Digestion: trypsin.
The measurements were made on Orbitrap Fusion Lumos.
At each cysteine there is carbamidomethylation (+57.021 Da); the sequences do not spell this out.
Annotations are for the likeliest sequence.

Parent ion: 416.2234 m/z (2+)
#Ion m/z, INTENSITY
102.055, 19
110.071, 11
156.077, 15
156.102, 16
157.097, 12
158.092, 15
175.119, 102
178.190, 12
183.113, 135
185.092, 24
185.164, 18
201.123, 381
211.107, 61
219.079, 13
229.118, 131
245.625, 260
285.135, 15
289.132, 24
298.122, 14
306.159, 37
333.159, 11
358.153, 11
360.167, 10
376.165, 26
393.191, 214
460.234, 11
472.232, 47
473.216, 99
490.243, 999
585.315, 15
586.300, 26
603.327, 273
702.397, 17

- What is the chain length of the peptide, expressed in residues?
  7 residues in total.

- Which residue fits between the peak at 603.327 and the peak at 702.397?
  Peak-to-peak difference 99.070; matches valine (V), residue mass 99.068.

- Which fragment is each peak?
  175.119 = y1 +R, 306.159 = y2 +M, 393.191 = y3 +S, 490.243 = y4 +P, 245.625 = y4^2, 603.327 = y5 +L, 702.397 = y6 +V, 229.118 = b2 +EV, 158.092 = y1-17, 289.132 = y2-17, 376.165 = y3-17, 472.232 = y4-18, 473.216 = y4-17, 585.315 = y5-18, 586.300 = y5-17, 211.107 = b2-18, 102.055 = a1, 201.123 = a2, 157.097 = internal PS-28, 185.092 = internal PS, 219.079 = internal SM

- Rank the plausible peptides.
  {"EVLPSMR": 0.99}

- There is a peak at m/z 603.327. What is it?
  m/z 603.327: y5, the last 5 residues (LPSMR), charge 1+.